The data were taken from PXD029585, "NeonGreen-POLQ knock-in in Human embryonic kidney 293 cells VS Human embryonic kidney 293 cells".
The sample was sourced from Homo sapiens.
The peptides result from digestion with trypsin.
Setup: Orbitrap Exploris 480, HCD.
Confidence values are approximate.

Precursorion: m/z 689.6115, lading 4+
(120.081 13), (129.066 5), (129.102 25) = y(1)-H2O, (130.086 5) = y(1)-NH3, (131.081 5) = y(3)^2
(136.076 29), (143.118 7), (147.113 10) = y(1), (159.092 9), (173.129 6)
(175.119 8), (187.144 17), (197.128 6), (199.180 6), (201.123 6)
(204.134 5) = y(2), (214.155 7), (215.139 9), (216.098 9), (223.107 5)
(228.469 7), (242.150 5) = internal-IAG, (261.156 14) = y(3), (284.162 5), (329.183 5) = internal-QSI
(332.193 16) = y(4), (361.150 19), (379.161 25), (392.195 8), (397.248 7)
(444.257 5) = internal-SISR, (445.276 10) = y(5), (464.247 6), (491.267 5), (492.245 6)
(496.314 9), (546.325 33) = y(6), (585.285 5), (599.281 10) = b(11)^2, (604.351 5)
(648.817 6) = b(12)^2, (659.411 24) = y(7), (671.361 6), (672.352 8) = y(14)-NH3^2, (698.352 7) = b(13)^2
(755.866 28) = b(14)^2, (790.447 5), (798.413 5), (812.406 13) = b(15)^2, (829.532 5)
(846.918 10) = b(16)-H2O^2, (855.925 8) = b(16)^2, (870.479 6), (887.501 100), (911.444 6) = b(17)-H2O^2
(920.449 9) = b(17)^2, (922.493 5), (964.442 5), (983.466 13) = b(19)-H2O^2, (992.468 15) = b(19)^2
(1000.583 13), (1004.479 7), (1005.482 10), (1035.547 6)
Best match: SADTQSISRNHVVDISESGLITIAGGK
Confidence: near certain, 99%
Modifications: none; Mass error: +0.8 ppm; Bond coverage: 15 of 26; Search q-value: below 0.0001; Protein match: Glycerol-3-phosphate dehydrogenase, mitochondrial (GPD2, P43304); Species: Homo sapiens
Probably co-isolated: YSQIPSVLVMNK (2+), giving b(3) (379.161) | y(3) (392.195) | y(4) (491.267) | b(4) (492.245) | y(5) (604.351) | y(7) (790.447) | y(8) (887.501) | y(9) (1000.583)